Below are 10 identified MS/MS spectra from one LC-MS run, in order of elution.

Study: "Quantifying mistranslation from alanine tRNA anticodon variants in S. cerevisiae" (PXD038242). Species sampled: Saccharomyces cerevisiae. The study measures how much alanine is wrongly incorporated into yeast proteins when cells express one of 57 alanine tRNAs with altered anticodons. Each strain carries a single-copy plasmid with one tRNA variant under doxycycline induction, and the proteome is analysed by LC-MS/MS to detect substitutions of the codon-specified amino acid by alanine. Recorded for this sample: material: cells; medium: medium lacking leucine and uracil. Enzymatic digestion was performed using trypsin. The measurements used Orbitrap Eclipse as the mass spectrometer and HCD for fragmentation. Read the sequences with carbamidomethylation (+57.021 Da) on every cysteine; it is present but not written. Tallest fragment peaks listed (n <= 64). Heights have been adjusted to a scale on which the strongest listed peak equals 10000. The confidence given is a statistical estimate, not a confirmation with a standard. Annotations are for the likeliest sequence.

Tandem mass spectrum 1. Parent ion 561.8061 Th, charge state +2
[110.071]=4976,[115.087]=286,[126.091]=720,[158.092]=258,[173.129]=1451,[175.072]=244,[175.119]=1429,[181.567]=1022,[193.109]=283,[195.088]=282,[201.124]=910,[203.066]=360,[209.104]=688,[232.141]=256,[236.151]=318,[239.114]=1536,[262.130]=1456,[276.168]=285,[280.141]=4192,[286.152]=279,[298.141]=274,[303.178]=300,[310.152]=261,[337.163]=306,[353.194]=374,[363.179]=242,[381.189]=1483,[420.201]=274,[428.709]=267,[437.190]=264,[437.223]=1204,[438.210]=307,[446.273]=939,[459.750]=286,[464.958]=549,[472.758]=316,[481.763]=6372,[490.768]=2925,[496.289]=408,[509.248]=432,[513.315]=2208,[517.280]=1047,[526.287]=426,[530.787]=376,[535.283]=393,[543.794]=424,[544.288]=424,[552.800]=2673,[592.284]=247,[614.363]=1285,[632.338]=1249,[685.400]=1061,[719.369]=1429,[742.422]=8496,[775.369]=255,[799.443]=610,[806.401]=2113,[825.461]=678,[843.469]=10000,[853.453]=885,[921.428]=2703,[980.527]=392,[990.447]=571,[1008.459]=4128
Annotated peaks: 175.119: y1 +R | 232.141: y2 +G | 303.178: y3 +A | 513.315: y5 +PI | 614.363: y6 +T | 685.400: y7 +A | 742.422: y8 +G | 843.469: y9 +T | 980.527: y10 +H | 490.768: y10++ | 526.287: y11++ +A | 280.141: b3 +AAH | 381.189: b4 +T | 438.210: b5 +G | 509.248: b6 +A | 158.092: y1-NH3 | 286.152: y3-NH3 | 496.289: y5-NH3 | 825.461: y9-H2O | 481.763: y10-H2O++ | 517.280: y11-H2O++ | 262.130: b3-H2O | 363.179: b4-H2O | 420.201: b5-H2O | 592.284: b7-H2O | 115.087: a2 | 353.194: a4 | 552.800: parent-H2O++ | 209.104: internal AH | 239.114: internal HT | 310.152: internal AHT | 110.071: imm. H
Peptide matches:
* AAHTGATPIAGR (99%)
Intensity explained: 69%; Neutral mass: 1121.598 Da

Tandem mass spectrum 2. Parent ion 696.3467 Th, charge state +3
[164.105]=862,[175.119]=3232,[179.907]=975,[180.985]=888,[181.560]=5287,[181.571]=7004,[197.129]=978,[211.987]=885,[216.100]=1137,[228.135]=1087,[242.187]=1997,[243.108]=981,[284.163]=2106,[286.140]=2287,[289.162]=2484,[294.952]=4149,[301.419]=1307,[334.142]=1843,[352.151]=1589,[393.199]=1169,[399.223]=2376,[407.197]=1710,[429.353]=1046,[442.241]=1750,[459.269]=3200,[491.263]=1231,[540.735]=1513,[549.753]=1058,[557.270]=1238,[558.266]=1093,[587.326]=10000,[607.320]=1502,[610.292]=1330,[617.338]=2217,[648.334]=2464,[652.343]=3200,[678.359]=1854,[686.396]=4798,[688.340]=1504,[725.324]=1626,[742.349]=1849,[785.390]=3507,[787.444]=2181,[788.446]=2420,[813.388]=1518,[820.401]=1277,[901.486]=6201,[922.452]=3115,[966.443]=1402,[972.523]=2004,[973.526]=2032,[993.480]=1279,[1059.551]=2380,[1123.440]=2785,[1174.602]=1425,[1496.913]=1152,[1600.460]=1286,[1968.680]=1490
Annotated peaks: 175.119: y1 +R | 289.162: y2 +N | 459.269: y3 +K[Acetyl] | 587.326: y4 +Q | 686.396: y5 +V | 787.444: y6 +T | 901.486: y7 +N | 972.523: y8 +A | 1059.551: y9 +S | 228.135: b2 +K[Acetyl]G | 557.270: b5 +NNT | 742.349: b7 +AN | 813.388: b8 +A | 407.197: b8++ | 442.241: y3-NH3 | 610.292: b6-H2O | 725.324: b7-NH3 | 785.390: a8 | 973.526: y8 M+1
Peptide matches:
* K[Acetyl]GNNTANATNSANTVQK[Acetyl]NR (85%)
Intensity explained: 42%; Neutral mass: 2086.018 Da

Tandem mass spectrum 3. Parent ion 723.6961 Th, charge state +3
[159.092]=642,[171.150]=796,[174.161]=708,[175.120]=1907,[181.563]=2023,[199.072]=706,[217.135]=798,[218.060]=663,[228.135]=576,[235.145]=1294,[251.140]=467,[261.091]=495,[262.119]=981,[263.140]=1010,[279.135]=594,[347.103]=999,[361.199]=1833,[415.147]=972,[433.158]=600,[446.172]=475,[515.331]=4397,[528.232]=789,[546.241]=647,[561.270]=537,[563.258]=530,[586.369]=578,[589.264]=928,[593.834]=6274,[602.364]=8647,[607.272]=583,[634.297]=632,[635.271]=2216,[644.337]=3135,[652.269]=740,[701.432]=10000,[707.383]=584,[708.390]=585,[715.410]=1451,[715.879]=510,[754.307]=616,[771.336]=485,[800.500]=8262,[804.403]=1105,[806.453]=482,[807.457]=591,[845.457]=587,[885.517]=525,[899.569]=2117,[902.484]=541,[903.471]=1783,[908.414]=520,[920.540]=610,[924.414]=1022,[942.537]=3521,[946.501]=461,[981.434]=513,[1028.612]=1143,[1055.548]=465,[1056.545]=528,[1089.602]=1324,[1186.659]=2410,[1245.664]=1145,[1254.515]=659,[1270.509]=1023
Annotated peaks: 175.120: y1 +R | 515.331: y4 +GK[Acetyl]L | 602.364: y5 +S | 701.432: y6 +V | 800.500: y7 +V | 899.569: y8 +V | 1028.612: y9 +E | 1245.664: y11 +GC | 708.390: y12++ +K[Acetyl] | 263.140: b2 +YV | 754.307: b7 | 924.414: b8 +K[Acetyl] | 981.434: b9 +G | 1270.509: b11 +CE | 235.145: a2 | 218.060: internal GC | 228.135: internal K[Acetyl]G | 347.103: internal GCE | 446.172: internal GCEV
Peptide matches:
* YVM[Oxidation]ESGAK[Acetyl]GCEVVVSGK[Acetyl]LR (90%)
Intensity explained: 49%; Neutral mass: 2168.066 Da

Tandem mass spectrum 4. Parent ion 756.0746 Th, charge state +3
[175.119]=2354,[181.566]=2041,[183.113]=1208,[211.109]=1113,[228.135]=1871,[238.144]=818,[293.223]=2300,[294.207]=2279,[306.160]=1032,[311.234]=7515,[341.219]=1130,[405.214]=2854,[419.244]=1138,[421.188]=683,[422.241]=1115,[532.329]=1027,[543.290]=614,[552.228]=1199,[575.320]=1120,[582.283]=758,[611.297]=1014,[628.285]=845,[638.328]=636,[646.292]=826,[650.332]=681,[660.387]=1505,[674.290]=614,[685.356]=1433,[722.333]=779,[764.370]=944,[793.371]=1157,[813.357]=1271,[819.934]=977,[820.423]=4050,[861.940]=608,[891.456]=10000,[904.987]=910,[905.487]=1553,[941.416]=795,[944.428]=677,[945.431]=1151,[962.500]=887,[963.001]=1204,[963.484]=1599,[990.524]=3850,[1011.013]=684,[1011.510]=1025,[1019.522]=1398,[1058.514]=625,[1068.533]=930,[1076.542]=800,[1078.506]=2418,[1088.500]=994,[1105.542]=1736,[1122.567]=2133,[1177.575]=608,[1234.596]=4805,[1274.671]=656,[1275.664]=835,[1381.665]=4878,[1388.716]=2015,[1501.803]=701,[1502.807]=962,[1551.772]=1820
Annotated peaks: 175.119: y1 +R | 306.160: y2 +M | 419.244: y3 +I | 532.329: y4 +L | 660.387: y5 +Q | 820.423: y6 +C | 891.456: y7 +A | 990.524: y8 +V | 1274.671: y10 +NK[Acetyl] | 1388.716: y11 +N | 1501.803: y12 +I | 819.934: y13++ +H | 904.987: y15++ +GI | 962.500: y16++ +N[Deamidated] | 1019.522: y17++ +N | 1076.542: y18++ +N | 228.135: b2 +LN | 764.370: b7 | 1105.542: b10 +INN | 638.328: b11++ +K[Acetyl] | 1011.013: y17-NH3++ | 211.109: b2-NH3 | 341.219: internal K[Acetyl]VA | 905.487: y15++ M+1 | 963.001: y16++ M+1 | 1011.510: y17-NH3++ M+1 | 1275.664: y10 M+1 | 1502.807: y12 M+1
Peptide matches:
* LNNN[Deamidated]GIHINNK[Acetyl]VACQLIMR with an M+1 precursor (90%)
Intensity explained: 45%; Neutral mass: 2265.202 Da (M+1 peak)

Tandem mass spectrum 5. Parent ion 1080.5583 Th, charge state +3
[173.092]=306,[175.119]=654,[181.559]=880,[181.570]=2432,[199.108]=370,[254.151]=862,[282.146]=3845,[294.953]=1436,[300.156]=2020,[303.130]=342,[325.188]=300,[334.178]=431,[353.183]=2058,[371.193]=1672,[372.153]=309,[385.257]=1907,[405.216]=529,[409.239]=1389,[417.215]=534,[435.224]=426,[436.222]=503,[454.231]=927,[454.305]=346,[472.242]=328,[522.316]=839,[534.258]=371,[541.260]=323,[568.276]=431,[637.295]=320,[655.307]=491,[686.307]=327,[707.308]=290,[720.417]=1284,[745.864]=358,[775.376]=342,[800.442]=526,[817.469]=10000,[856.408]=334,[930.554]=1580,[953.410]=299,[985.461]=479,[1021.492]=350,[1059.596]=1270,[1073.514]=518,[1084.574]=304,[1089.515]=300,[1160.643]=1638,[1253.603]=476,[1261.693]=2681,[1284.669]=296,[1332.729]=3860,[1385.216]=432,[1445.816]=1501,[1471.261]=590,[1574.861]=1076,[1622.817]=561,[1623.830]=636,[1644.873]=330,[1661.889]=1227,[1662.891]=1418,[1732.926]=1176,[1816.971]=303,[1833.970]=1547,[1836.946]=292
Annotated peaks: 175.119: y1 +R | 385.257: y3 +PI | 522.316: y4 +H | 720.417: y6 +PT | 817.469: y7 +P | 409.239: y7++ | 930.554: y8 +L | 1059.596: y9 +E | 1160.643: y10 +T | 1261.693: y11 +T | 1332.729: y12 +A | 1445.816: y13 +I | 1574.861: y14 +E | 1661.889: y15 +S | 1732.926: y16 +A | 1833.970: y17 +T | 300.156: b2 +EK[Acetyl] | 371.193: b3 +A | 472.242: b4 +T | 1073.514: b10 | 800.442: y7-NH3 | 1644.873: y15-NH3 | 282.146: b2-H2O | 353.183: b3-H2O | 454.231: b4-H2O | 568.276: b5-H2O | 655.307: b6-H2O | 856.408: b8-NH3 | 173.092: internal AT | 199.108: internal PT | 303.130: internal TNS | 334.178: internal YK[Acetyl] | 405.216: internal AYK[Acetyl] | 417.215: internal YK[Acetyl]T-H2O | 435.224: internal YK[Acetyl]T | 534.258: internal EAYK[Acetyl] | 1662.891: y15 M+1
Peptide matches:
* EK[Acetyl]ATNSSLEAYK[Acetyl]TASEIATTELPPTHPIR (90%)
Intensity explained: 78%; Neutral mass: 3238.653 Da

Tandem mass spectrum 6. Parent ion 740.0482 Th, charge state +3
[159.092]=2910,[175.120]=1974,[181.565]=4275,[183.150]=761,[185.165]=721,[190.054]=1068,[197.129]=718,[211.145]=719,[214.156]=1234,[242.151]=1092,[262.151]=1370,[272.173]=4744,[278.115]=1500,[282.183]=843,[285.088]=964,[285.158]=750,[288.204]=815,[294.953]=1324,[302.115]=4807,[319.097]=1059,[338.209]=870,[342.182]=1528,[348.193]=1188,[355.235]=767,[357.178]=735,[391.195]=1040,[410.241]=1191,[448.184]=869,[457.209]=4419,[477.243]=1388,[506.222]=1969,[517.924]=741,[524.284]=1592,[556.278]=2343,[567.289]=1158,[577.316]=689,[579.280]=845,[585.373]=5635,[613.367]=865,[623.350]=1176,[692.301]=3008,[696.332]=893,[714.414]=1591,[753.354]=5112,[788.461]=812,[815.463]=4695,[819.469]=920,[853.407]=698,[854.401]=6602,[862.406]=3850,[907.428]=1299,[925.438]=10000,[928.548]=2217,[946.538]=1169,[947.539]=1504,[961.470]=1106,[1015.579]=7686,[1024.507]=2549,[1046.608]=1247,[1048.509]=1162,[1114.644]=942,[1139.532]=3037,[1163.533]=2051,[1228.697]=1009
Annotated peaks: 175.120: y1 +R | 262.151: y2 +S | 391.195: y3 +E | 506.222: y4 +D | 692.301: y5 +W | 862.406: y6 +K[Acetyl] | 961.470: y7 +V | 1048.509: y8 +S | 1163.533: y9 +D | 242.151: b2 +QL | 355.235: b3 +I | 338.209: b3-NH3 | 214.156: a2 | 159.092: imm. W
Peptide matches:
* QLIVAVNK[Acetyl]M[Oxidation]DSVK[Acetyl]WDESR (90%)
Intensity explained: 19%; Neutral mass: 2217.123 Da

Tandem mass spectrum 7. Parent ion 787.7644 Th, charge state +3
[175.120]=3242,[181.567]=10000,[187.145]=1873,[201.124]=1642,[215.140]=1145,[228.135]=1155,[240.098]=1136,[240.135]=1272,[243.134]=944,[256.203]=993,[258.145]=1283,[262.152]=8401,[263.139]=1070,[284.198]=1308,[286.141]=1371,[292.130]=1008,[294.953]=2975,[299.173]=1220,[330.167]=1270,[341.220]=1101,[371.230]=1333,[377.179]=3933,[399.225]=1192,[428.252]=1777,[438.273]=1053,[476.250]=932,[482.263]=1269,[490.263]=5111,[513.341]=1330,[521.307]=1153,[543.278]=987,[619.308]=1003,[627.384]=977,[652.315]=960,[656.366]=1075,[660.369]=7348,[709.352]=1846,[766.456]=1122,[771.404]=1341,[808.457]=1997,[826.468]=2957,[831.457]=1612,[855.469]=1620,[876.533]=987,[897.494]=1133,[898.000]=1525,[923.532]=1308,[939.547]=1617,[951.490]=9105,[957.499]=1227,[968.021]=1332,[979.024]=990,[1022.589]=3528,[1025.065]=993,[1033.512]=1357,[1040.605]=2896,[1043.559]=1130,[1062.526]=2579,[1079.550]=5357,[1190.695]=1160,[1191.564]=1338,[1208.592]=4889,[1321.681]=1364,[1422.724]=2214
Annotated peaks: 175.120: y1 +R | 262.152: y2 +S | 377.179: y3 +D | 490.263: y4 +I | 660.369: y5 +K[Acetyl] | 951.490: y7 +YQ | 476.250: y7++ | 1079.550: y8 +Q | 1208.592: y9 +E | 1321.681: y10 +L | 1422.724: y11 +T | 284.198: b3 +LGL | 371.230: b4 +S | 428.252: b5 +G | 656.366: b7 +ID | 826.468: b8 +K[Acetyl] | 939.547: b9 +L | 1040.605: b10 +T | 771.404: y6-NH3 | 1062.526: y8-NH3 | 1191.564: y9-NH3 | 808.457: b8-H2O | 1022.589: b10-H2O | 256.203: a3 | 187.145: internal LT-CO | 201.124: internal LS | 215.140: internal LT | 240.135: internal GLS-H2O | 243.134: internal LE | 258.145: internal GLS | 286.141: internal DK[Acetyl] | 292.130: internal QY | 299.173: internal QK[Acetyl] | 399.225: internal IDK[Acetyl]
Peptide matches:
* LGLSGIDK[Acetyl]LTLEQYQK[Acetyl]IDSR (90%)
Intensity explained: 66%; Neutral mass: 2360.271 Da

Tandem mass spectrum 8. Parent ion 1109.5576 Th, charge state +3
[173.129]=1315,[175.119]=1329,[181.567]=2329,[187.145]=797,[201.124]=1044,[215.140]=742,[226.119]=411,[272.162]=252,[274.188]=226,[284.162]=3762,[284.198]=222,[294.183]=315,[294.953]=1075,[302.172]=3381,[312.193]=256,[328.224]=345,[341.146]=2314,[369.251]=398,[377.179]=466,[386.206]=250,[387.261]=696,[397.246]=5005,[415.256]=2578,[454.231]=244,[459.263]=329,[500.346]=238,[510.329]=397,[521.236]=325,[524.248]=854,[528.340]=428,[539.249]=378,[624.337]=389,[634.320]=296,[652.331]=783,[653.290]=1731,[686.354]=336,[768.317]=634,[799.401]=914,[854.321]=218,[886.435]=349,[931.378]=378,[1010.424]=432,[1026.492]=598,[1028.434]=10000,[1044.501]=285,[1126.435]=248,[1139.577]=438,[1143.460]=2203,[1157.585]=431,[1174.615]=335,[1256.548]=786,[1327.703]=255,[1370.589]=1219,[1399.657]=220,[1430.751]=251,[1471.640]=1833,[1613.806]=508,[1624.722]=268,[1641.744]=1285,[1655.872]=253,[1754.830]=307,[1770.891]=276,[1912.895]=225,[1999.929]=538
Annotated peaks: 175.119: y1 +R | 377.179: y3 +SD | 524.248: y4 +F | 653.290: y5 +E | 768.317: y6 +D | 931.378: y7 +Y | 1028.434: y8 +P | 1143.460: y9 +D | 1256.548: y10 +L | 1370.589: y11 +N | 1471.640: y12 +T | 1641.744: y13 +K[Acetyl] | 1754.830: y14 +I | 1912.895: y16 +GT | 1999.929: y17 +S | 1399.657: y24++ | 201.124: b2 +SI | 302.172: b3 +T | 415.256: b4 +I | 528.340: b5 +I | 1010.424: y8-H2O | 1126.435: y9-NH3 | 1624.722: y13-NH3 | 284.162: b3-H2O | 397.246: b4-H2O | 510.329: b5-H2O | 173.129: a2 | 387.261: a4 | 500.346: a5 | 187.145: internal IT-CO | 215.140: internal IT | 226.119: internal PQ | 272.162: internal K[Acetyl]T | 284.198: internal IK[Acetyl] | 294.183: internal PTL-H2O | 312.193: internal PTL | 328.224: internal ITI | 341.146: internal PQD | 386.206: internal K[Acetyl]TN | 454.231: internal IPQD | 459.263: internal PTLF | 539.249: internal PQDPT | 652.331: internal PQDPTL
Peptide matches:
* SITIIPQDPTLFSGTIK[Acetyl]TNLDPYDEFSDR with an M+1 precursor (95%)
Intensity explained: 83%; Neutral mass: 3325.651 Da (M+1 peak)

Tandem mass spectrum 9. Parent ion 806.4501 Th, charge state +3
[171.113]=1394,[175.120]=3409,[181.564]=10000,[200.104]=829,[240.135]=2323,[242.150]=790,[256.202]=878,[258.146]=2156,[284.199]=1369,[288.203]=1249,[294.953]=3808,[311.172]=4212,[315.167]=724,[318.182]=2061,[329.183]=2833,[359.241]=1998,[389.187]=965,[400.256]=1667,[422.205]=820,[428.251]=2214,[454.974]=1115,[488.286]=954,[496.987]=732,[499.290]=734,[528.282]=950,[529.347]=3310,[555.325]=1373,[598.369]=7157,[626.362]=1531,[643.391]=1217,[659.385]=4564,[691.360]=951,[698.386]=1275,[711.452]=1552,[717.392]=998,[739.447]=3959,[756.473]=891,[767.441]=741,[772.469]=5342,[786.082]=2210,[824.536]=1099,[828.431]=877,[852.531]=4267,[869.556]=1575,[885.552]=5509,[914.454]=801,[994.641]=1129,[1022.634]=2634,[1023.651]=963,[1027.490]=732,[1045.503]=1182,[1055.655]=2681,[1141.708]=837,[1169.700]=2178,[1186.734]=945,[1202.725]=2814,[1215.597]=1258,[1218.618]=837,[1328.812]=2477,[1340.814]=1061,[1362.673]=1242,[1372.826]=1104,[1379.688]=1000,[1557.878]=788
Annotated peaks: 175.120: y1 +R | 288.203: y2 +I | 359.241: y3 +A | 529.347: y5 +GL | 643.391: y6 +N | 756.473: y7 +L | 869.556: y8 +L | 1186.734: y10 +FK[Acetyl] | 171.113: b2 +GL | 258.146: b3 +S | 329.183: b4 +A | 428.251: b5 +V | 499.290: b6 +A | 698.386: b8 +QA | 914.454: b10 +ES | 626.362: y6-NH3 | 739.447: y7-NH3 | 852.531: y8-NH3 | 1022.634: y9-NH3 | 1169.700: y10-NH3 | 240.135: b3-H2O | 311.172: b4-H2O | 400.256: a5 | 242.150: internal AVA | 488.286: internal K[Acetyl]FK[Acetyl]
Peptide matches:
* GLSAVAQAESM[Oxidation]K[Acetyl]FK[Acetyl]LLNGLAIR (90%)
Intensity explained: 40%; Neutral mass: 2416.328 Da

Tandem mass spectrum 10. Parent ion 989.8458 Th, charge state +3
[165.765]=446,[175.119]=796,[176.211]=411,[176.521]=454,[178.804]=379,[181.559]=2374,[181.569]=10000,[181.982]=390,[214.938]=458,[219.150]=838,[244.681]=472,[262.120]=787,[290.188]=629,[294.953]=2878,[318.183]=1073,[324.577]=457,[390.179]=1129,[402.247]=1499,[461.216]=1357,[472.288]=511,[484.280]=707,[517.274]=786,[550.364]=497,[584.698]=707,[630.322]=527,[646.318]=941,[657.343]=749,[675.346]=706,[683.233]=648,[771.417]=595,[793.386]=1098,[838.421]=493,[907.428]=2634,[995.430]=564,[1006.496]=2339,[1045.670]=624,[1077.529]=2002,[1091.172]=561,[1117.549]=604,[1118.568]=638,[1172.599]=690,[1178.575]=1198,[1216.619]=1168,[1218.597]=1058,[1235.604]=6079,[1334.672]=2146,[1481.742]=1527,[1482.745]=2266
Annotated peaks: 175.119: y1 +R | 402.247: y3 +NL | 517.274: y4 +D | 646.318: y5 +E | 793.386: y6 +F | 907.428: y7 +N | 1006.496: y8 +V | 1077.529: y9 +A | 1178.575: y10 +T | 1235.604: y11 +G | 1334.672: y12 +V | 1481.742: y13 +F | 262.120: b2 +FN | 390.179: b3 +Q | 461.216: b4 +A | 675.346: b6 +LT | 1117.549: b10 | 1216.619: b11 +V | 657.343: b6-H2O | 290.188: internal K[Acetyl]F-CO | 318.183: internal K[Acetyl]F | 484.280: internal DVVK[Acetyl] | 1482.745: y13 M+1
Peptide matches:
* FNQALTLDVDVVK[Acetyl]FVGTAVNFEDNLR with an M+1 precursor (90%)
Intensity explained: 55%; Neutral mass: 2966.516 Da (M+1 peak)